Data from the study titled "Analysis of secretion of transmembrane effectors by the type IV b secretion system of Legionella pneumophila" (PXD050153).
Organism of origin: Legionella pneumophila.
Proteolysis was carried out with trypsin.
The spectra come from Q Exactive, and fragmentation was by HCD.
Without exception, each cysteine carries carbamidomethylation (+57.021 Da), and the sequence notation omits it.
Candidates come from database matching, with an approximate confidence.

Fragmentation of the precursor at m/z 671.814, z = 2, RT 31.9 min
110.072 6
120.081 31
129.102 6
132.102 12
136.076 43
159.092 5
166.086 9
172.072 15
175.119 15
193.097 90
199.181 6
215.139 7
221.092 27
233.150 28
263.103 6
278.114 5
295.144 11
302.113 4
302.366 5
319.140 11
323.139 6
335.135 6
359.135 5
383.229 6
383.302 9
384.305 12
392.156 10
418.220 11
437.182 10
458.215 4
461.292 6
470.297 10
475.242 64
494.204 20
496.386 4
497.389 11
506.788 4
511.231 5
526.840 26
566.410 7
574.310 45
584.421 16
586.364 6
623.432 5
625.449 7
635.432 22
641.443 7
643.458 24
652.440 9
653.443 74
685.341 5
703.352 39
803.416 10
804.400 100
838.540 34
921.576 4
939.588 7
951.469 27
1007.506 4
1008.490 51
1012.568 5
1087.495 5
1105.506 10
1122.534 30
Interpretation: GYNGFTDVGAWR
Estimated confidence: very high, 98%
Calculated monoisotopic mass: 1341.6102 Da
Bond coverage: 6 of 11
Neutral mass: 1341.613 Da
Order not shown by the fragments: G1-Y2, D7-W11
Marked peaks:
120.081 → imm. F
136.076 → imm. Y
159.092 → imm. W
172.072 → internal-NG
175.119 → y1
193.097 → a2
221.092 → b2
278.114 → internal-YN
319.140 → internal-NGF
335.135 → b3
392.156 → b4
685.341 → y6-H2O
703.352 → y6
804.400 → y7
951.469 → y8
1008.490 → y9
1105.506 → y10-NH3
1122.534 → y10